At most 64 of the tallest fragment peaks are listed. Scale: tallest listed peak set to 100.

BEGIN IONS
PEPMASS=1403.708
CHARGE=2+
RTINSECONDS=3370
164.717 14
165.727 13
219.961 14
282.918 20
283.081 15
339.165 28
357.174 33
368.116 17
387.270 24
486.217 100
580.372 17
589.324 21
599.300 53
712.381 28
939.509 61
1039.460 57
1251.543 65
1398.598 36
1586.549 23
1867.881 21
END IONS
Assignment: (+27.99)-LTNEILNLLVEKFPDGYDDSDVIR, uncertain, 40%
Peaks accounted for: y3 (387.270) | y5 (589.324) | y9 (1039.460) | y11 (1251.543) | y12 (1398.598) | y16 (1867.881) | b3 (357.174) | b4 (486.217) | b5 (599.300) | b6 (712.381) | b8 (939.509) | b3-H2O (339.165)

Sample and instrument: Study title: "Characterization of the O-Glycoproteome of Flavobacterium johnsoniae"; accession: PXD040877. Material from Flavobacterium johnsoniae UW101 was analysed. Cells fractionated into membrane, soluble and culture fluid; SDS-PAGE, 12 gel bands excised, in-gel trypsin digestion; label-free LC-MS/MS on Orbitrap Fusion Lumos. The sample: strain: UW101; material: soluble fraction; extract: SDS-PAGE gel bands, trypsin digest. Peptides were produced with trypsin as the protease. Data acquired on Orbitrap Fusion Lumos.